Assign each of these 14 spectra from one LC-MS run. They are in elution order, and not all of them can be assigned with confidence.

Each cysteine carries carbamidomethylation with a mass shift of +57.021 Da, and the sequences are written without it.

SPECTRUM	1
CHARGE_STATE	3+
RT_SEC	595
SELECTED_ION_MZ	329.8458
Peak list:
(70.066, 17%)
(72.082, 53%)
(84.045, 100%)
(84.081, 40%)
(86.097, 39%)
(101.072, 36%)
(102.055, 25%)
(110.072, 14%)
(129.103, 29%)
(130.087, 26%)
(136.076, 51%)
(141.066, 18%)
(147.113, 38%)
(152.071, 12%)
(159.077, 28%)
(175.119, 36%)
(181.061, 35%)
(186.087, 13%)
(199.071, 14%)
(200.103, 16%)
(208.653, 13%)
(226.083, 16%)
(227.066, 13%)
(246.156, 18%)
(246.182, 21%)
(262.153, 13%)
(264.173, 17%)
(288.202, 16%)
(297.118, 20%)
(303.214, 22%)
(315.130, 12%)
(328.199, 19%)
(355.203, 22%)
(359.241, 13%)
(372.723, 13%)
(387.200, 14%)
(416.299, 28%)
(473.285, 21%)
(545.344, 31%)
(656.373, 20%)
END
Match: QDAQEIRK - near certain, 99%
Elemental formula: C40H70N14O15
Intensity explained: 54%
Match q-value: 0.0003
Order not shown by the fragments: Q1-D2
Peak annotations:
| m/z | ion |
|---|---|
| 147.113 | y1 |
| 303.214 | y2 |
| 416.299 | y3 |
| 208.653 | y3^2+ |
| 545.344 | y4 |
| 372.723 | y6^2+ |
| 315.130 | b3 |
| 129.103 | y1-H2O |
| 130.087 | y1-NH3 |
| 656.373 | y5-NH3 |
| 328.199 | y5-H2O^2+ |
| 226.083 | b2-H2O |
| 227.066 | b2-NH3 |
| 297.118 | b3-H2O |
| 101.072 | a1 |
| 84.045 | imm(E-H2O) |
| 84.081 | imm(K-NH3) |
| 86.097 | imm(L/I) |
| 102.055 | imm(E) |

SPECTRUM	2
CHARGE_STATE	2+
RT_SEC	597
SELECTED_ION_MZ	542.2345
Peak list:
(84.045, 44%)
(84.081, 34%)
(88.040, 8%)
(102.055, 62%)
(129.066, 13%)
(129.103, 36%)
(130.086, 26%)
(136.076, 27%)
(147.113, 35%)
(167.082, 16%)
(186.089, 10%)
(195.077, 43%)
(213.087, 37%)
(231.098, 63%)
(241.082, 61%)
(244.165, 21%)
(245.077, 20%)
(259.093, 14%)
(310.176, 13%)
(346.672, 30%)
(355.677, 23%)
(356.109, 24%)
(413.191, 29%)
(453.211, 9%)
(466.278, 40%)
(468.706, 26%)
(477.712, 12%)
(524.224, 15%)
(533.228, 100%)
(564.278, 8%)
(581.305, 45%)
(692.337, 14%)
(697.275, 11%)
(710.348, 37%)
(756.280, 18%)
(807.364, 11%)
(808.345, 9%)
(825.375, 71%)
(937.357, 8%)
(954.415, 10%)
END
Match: EEDEDRYK - near certain, 99%
Elemental formula: C44H66N12O20
Intensity explained: 85%
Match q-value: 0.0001
Order not shown by the fragments: none
Peak annotations:
| m/z | ion |
|---|---|
| 147.113 | y1 |
| 310.176 | y2 |
| 466.278 | y3 |
| 581.305 | y4 |
| 710.348 | y5 |
| 355.677 | y5^2+ |
| 825.375 | y6 |
| 413.191 | y6^2+ |
| 954.415 | y7 |
| 477.712 | y7^2+ |
| 259.093 | b2 |
| 937.357 | b7 |
| 129.103 | y1-H2O |
| 130.086 | y1-NH3 |
| 564.278 | y4-NH3 |
| 692.337 | y5-H2O |
| 346.672 | y5-H2O^2+ |
| 807.364 | y6-H2O |
| 808.345 | y6-NH3 |
| 468.706 | y7-H2O^2+ |
| 241.082 | b2-H2O |
| 356.109 | b3-H2O |
| 756.280 | b6-H2O |
| 102.055 | a1 |
| 231.098 | a2 |
| 533.228 | p-H2O^2+ |
| 245.077 | internal ED |
| 84.045 | imm(E-H2O) |
| 84.081 | imm(K-NH3) |
| 88.040 | imm(D) |
| 136.076 | imm(Y) |

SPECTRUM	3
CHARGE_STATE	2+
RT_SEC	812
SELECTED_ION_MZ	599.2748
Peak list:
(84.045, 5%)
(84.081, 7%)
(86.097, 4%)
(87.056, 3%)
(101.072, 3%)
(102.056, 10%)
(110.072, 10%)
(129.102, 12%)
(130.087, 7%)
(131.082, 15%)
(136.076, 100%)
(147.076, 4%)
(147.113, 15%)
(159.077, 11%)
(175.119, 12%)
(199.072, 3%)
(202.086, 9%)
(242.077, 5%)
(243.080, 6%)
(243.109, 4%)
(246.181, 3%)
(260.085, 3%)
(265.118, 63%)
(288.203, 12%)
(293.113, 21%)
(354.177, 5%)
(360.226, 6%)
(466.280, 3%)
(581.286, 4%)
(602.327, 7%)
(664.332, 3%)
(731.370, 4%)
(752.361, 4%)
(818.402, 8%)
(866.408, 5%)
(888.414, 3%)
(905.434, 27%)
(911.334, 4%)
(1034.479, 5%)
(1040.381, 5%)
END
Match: YESSENQNVK - near certain, 99%
Elemental formula: C49H76N14O21
Intensity explained: 71%
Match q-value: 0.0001
Order not shown by the fragments: N6-Q7
Peak annotations:
| m/z | ion |
|---|---|
| 147.113 | y1 |
| 246.181 | y2 |
| 360.226 | y3 |
| 602.327 | y5 |
| 731.370 | y6 |
| 818.402 | y7 |
| 905.434 | y8 |
| 1034.479 | y9 |
| 293.113 | b2 |
| 129.102 | y1-H2O |
| 130.087 | y1-NH3 |
| 888.414 | y8-NH3 |
| 265.118 | a2 |
| 243.109 | internal NQ |
| 84.045 | imm(E-H2O) |
| 84.081 | imm(K-NH3) |
| 87.056 | imm(N) |
| 101.072 | imm(Q) |
| 102.056 | imm(E) |
| 136.076 | imm(Y) |

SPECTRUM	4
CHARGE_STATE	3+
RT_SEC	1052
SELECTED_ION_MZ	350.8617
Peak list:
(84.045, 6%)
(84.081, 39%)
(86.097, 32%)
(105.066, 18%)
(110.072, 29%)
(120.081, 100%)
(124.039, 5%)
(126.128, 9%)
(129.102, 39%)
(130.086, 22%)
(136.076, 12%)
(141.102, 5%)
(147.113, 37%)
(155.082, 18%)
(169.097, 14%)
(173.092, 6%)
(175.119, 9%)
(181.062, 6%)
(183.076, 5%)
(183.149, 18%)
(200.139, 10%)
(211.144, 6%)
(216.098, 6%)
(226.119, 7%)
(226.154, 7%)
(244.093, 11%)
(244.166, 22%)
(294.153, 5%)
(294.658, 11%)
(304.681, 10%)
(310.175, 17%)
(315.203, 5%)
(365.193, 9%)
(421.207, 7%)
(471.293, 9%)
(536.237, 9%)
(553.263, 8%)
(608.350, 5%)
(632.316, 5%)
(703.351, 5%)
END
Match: SQNIHGVAPK - near certain, 99%
Elemental formula: C45H75N15O14
Intensity explained: 46%
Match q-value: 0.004
Order not shown by the fragments: S1-Q2, N3-I4, G6-V7
Peak annotations:
| m/z | ion |
|---|---|
| 147.113 | y1 |
| 244.166 | y2 |
| 315.203 | y3 |
| 471.293 | y5 |
| 608.350 | y6 |
| 304.681 | y6^2+ |
| 216.098 | b2 |
| 129.102 | y1-H2O |
| 130.086 | y1-NH3 |
| 226.154 | y2-H2O |
| 365.193 | internal NIH |
| 84.045 | imm(Q-NH3) |
| 84.081 | imm(K-NH3) |
| 86.097 | imm(L/I) |
| 110.072 | imm(H) |

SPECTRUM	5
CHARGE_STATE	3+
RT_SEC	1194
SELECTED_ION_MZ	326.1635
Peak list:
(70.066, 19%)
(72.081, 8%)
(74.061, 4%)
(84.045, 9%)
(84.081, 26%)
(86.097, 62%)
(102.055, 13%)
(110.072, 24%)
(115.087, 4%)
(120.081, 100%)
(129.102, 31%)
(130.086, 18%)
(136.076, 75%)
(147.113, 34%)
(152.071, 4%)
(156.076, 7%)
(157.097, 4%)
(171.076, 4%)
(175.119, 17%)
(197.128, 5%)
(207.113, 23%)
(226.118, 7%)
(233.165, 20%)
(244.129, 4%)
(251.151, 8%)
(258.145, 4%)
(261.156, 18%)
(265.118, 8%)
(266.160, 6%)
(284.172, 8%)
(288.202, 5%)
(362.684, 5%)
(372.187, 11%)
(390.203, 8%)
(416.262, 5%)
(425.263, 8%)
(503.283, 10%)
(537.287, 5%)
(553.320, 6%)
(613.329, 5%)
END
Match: AYESELHK - very likely, 90%
Elemental formula: C43H65N11O15
Intensity explained: 55%
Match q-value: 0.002
Order not shown by the fragments: A1-E3, S4-L6
Peak annotations:
| m/z | ion |
|---|---|
| 147.113 | y1 |
| 74.061 | y1^2+ |
| 284.172 | y2 |
| 613.329 | y5 |
| 129.102 | y1-H2O |
| 130.086 | y1-NH3 |
| 266.160 | y2-H2O |
| 362.684 | y6-H2O^2+ |
| 207.113 | a2 |
| 251.151 | internal LH |
| 84.045 | imm(E-H2O) |
| 84.081 | imm(K-NH3) |
| 86.097 | imm(L/I) |
| 102.055 | imm(E) |
| 110.072 | imm(H) |
| 136.076 | imm(Y) |

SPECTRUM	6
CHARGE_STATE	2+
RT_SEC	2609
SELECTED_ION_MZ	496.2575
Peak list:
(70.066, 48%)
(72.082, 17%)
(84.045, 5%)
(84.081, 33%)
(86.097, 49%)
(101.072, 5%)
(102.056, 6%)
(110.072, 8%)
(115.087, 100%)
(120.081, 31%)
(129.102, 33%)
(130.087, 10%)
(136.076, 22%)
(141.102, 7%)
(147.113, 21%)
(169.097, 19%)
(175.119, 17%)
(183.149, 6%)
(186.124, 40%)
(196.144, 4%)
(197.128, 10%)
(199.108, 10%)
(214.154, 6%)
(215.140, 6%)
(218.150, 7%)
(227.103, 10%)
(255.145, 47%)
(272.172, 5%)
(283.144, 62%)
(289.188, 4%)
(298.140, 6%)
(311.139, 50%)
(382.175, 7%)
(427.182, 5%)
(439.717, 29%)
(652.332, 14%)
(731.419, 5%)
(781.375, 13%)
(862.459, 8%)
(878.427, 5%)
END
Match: LPEAEYAAK - near certain, 99%
Elemental formula: C45H70N10O15
Intensity explained: 40%
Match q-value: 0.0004
Order not shown by the fragments: A4-Y6
Peak annotations:
| m/z | ion |
|---|---|
| 147.113 | y1 |
| 218.150 | y2 |
| 289.188 | y3 |
| 652.332 | y6 |
| 781.375 | y7 |
| 878.427 | y8 |
| 439.717 | y8^2+ |
| 129.102 | y1-H2O |
| 130.087 | y1-NH3 |
| 183.149 | a2 |
| 298.140 | internal PEA |
| 427.182 | internal PEAE |
| 70.066 | imm(P) |
| 84.045 | imm(E-H2O) |
| 84.081 | imm(K-NH3) |
| 86.097 | imm(L/I) |
| 102.056 | imm(E) |
| 136.076 | imm(Y) |

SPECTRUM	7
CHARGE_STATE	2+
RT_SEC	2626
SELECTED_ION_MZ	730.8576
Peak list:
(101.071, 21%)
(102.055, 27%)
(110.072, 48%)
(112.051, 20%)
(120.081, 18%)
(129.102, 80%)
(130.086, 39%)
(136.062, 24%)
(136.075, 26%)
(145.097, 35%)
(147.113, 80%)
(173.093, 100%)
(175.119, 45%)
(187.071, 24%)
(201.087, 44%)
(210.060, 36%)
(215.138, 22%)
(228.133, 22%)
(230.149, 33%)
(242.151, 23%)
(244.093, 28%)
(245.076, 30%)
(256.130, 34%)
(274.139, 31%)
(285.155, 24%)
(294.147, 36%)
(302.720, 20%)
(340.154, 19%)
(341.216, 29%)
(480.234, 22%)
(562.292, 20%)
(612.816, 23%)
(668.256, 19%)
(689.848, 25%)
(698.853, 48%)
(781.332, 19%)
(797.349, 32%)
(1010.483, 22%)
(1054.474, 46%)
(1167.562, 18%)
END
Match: TATLDHTANELM[+15.9949]K - near certain, 99%
Elemental formula: C60H101N17O23S
Intensity explained: 53%
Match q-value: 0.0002
Order not shown by the fragments: T1-A2, L4-D5, H6-E10
Peak annotations:
| m/z | ion |
|---|---|
| 147.113 | y1 |
| 294.147 | y2 |
| 480.234 | y8^2+ |
| 173.093 | b2 |
| 274.139 | b3 |
| 1054.474 | b10 |
| 1167.562 | b11 |
| 129.102 | y1-H2O |
| 130.086 | y1-NH3 |
| 230.149 | y2-CH4SO |
| 1010.483 | y9-CH4SO |
| 256.130 | b3-H2O |
| 145.097 | a2 |
| 698.853 | p-CH4SO^2+ |
| 102.055 | imm(E) |
| 110.072 | imm(H) |

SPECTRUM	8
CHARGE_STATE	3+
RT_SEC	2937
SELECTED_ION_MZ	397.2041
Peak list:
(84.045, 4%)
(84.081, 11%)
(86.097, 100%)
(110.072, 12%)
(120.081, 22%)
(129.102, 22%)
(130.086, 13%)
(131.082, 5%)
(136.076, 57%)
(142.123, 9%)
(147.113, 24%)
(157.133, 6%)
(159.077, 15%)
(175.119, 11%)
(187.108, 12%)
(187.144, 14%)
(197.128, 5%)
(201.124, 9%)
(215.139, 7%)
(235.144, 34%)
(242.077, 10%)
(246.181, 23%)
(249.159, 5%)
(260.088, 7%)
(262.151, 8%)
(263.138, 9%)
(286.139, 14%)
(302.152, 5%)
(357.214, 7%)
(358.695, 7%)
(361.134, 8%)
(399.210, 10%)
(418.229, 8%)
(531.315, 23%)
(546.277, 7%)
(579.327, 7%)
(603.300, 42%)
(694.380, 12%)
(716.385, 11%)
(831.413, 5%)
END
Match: ITGSDIGFHSR - near certain, 99%
Elemental formula: C51H80N16O17
Intensity explained: 52%
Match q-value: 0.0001
Order not shown by the fragments: I1-T2, G3-S4
Peak annotations:
| m/z | ion |
|---|---|
| 175.119 | y1 |
| 262.151 | y2 |
| 399.210 | y3 |
| 546.277 | y4 |
| 603.300 | y5 |
| 302.152 | y5^2+ |
| 716.385 | y6 |
| 358.695 | y6^2+ |
| 831.413 | y7 |
| 215.139 | b2 |
| 197.128 | b2-H2O |
| 187.144 | a2 |
| 131.082 | internal TG-CO |
| 159.077 | internal TG |
| 242.077 | internal GSD-H2O |
| 260.088 | internal GSD |
| 286.139 | internal DIG |
| 361.134 | internal TGSD |
| 86.097 | imm(L/I) |
| 110.072 | imm(H) |
| 120.081 | imm(F) |

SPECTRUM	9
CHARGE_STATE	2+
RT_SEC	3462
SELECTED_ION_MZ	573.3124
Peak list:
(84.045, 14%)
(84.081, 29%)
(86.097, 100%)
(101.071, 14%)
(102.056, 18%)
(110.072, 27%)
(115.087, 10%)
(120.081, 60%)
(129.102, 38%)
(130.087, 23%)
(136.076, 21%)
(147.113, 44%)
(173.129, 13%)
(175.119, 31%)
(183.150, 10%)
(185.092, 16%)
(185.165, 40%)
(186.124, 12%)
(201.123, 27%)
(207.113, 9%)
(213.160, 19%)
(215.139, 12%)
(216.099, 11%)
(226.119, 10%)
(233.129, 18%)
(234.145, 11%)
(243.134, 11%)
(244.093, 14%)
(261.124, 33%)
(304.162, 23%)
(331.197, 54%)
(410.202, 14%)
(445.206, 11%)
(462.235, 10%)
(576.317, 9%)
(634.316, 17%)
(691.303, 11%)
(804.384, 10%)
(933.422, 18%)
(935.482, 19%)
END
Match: LPSTIAETASR - likely, 70%; alternatively something else - long shot, 30%
Peak annotations:
| m/z | ion |
|---|---|
| 175.119 | y1 |
| 634.316 | y6 |
| 935.482 | y9 |
| 183.150 | a2 |
| 84.045 | imm(E-H2O) |
| 86.097 | imm(L/I) |
| 102.056 | imm(E) |

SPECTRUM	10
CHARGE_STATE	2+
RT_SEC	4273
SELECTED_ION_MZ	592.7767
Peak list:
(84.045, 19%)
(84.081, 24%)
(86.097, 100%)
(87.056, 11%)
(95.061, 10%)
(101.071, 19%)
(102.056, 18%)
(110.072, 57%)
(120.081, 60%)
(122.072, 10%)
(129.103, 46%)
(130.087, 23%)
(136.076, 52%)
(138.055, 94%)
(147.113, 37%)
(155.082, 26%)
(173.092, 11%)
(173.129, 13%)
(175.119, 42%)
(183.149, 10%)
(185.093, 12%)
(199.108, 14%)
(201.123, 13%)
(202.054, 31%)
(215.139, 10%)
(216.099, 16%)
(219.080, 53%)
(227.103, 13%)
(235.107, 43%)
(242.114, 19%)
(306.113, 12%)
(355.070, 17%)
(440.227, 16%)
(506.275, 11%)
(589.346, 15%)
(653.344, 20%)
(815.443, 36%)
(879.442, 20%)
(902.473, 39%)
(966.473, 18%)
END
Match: AM[+15.9949]SPEFAM[+15.9949]LR - near certain, 99%
Elemental formula: C50H81N13O16S2
Intensity explained: 47%
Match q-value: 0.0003
Order not shown by the fragments: A1-M2, P4-E5, A7-L9
Peak annotations:
| m/z | ion |
|---|---|
| 175.119 | y1 |
| 506.275 | y4 |
| 653.344 | y5 |
| 879.442 | y7 |
| 440.227 | y7^2+ |
| 966.473 | y8 |
| 219.080 | b2 |
| 306.113 | b3 |
| 589.346 | y5-CH4SO |
| 815.443 | y7-CH4SO |
| 902.473 | y8-CH4SO |
| 155.082 | b2-CH4SO |
| 242.114 | b3-CH4SO |
| 84.045 | imm(E-H2O) |
| 86.097 | imm(L/I) |
| 102.056 | imm(E) |
| 120.081 | imm(F) |

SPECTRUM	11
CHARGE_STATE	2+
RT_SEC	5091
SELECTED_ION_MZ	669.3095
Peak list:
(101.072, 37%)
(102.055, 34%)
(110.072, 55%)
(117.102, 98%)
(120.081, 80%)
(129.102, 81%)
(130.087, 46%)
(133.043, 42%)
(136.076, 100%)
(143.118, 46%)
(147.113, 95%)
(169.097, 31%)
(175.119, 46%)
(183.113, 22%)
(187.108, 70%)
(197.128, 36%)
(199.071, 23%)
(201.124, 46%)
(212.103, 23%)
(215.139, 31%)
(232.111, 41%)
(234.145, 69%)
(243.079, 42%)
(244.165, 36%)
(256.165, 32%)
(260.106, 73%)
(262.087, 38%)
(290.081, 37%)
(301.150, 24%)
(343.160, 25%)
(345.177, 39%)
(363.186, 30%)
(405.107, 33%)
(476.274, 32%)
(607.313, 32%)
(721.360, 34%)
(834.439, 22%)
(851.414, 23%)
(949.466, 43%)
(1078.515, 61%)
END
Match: VCEDLNMLESK - near certain, 99%
Elemental formula: C54H92N14O21S2
Intensity explained: 46%
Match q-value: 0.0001
Order not shown by the fragments: V1-C2
Peak annotations:
| m/z | ion |
|---|---|
| 147.113 | y1 |
| 234.145 | y2 |
| 363.186 | y3 |
| 476.274 | y4 |
| 607.313 | y5 |
| 721.360 | y6 |
| 834.439 | y7 |
| 949.466 | y8 |
| 1078.515 | y9 |
| 260.106 | b2 |
| 129.102 | y1-H2O |
| 130.087 | y1-NH3 |
| 345.177 | y3-H2O |
| 232.111 | a2 |
| 343.160 | internal DLN |
| 405.107 | internal CED |
| 102.055 | imm(E) |
| 133.043 | imm(C(cam)) |

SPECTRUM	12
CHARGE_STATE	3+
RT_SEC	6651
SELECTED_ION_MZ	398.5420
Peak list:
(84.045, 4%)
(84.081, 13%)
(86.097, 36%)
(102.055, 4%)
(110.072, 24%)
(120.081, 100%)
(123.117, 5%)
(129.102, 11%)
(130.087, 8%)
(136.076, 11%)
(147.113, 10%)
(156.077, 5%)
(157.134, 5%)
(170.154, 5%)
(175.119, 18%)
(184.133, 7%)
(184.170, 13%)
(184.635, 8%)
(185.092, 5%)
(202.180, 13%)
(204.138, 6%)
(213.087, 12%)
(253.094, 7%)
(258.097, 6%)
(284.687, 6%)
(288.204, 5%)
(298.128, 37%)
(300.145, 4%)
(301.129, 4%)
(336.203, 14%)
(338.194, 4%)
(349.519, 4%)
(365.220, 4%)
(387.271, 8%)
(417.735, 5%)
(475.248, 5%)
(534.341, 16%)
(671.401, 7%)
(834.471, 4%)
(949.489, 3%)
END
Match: FPDYHFVIR - near certain, 99%
Elemental formula: C59H80N14O13
Intensity explained: 61%
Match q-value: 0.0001
Order not shown by the fragments: none
Peak annotations:
| m/z | ion |
|---|---|
| 175.119 | y1 |
| 288.204 | y2 |
| 387.271 | y3 |
| 534.341 | y4 |
| 671.401 | y5 |
| 336.203 | y5^2+ |
| 834.471 | y6 |
| 417.735 | y6^2+ |
| 949.489 | y7 |
| 475.248 | y7^2+ |
| 349.519 | y8^3+ |
| 185.092 | internal PD-CO |
| 213.087 | internal PD |
| 301.129 | internal YH |
| 86.097 | imm(L/I) |
| 110.072 | imm(H) |
| 120.081 | imm(F) |
| 136.076 | imm(Y) |

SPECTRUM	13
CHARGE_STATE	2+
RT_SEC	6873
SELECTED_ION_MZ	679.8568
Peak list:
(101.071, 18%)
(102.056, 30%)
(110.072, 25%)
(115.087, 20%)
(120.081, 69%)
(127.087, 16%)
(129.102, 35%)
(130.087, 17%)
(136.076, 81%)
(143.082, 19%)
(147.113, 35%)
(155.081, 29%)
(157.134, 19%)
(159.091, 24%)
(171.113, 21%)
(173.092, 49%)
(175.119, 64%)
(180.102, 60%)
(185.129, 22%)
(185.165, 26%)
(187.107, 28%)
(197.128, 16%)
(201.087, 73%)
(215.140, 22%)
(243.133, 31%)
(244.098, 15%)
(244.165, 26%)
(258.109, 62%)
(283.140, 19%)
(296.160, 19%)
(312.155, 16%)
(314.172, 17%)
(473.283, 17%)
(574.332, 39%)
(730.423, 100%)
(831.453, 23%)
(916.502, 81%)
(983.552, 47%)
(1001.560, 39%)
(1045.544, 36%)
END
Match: LM[+15.9949]DPELAVDALR - toss-up, 60%; alternatively something else - toss-up, 40%
Peak annotations:
| m/z | ion |
|---|---|
| 175.119 | y1 |
| 983.552 | y9 |
| 314.172 | y6-NH3^2+ |
| 197.128 | b2-CH4SO |
| 312.155 | b3-CH4SO |
| 102.056 | imm(E) |

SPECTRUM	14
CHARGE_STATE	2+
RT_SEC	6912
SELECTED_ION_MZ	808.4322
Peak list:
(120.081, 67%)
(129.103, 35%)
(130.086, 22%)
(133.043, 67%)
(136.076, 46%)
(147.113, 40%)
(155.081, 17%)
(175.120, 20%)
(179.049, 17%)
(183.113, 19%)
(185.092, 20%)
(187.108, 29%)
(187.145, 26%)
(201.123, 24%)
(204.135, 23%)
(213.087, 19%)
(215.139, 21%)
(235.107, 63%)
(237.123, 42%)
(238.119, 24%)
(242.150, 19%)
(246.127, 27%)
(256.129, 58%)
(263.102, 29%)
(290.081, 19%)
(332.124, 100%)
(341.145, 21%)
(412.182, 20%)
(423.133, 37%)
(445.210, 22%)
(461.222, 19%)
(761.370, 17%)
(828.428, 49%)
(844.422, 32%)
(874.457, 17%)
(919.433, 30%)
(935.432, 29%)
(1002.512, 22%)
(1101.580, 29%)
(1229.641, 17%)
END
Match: ATTLQVQLNELEEK - very likely, 90%
Elemental formula: C69H118N18O26
Intensity explained: 22%
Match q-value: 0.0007
Order not shown by the fragments: A1-L4, N9-E13
Peak annotations:
| m/z | ion |
|---|---|
| 147.113 | y1 |
| 761.370 | y6 |
| 874.457 | y7 |
| 1002.512 | y8 |
| 1101.580 | y9 |
| 1229.641 | y10 |
| 129.103 | y1-H2O |
| 130.086 | y1-NH3 |
| 155.081 | b2-H2O |
| 256.129 | b3-H2O |

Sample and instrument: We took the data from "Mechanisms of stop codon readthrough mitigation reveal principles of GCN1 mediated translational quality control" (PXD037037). Species listed for the study: Caenorhabditis elegans and Homo sapiens. The sample was digested using trypsin. Fragmentation was carried out by HCD, with Q Exactive HF as the instrument.